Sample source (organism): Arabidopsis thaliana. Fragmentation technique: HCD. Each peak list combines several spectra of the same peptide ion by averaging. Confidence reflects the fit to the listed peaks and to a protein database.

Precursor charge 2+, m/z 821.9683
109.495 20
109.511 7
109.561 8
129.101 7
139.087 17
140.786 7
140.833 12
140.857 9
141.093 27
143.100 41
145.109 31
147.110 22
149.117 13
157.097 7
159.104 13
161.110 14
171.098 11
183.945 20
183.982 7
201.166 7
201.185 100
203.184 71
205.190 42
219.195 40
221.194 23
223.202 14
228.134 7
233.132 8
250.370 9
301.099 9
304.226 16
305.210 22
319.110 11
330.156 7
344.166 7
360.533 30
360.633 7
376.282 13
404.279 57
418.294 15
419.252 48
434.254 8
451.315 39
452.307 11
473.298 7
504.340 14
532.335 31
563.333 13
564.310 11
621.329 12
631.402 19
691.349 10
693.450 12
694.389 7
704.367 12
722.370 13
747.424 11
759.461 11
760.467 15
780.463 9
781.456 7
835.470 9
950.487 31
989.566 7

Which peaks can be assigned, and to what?
* 451.315 = y1
* 693.450 = y3
* 404.279 = b1
* 564.310 = b2
* 621.329 = b3
* 722.370 = b4
* 835.470 = b5
* 950.487 = b6
* 563.333 = y2-NH3
* 704.367 = b4-H2O
* 376.282 = a1
* 694.389 = a4
* 305.210 = intact tag

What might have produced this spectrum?
[iTRAQ8plex]-VC[Carbamidomethyl]GTIDIEK[iTRAQ8plex]
Probability correct: 99%
Alternative assignments: none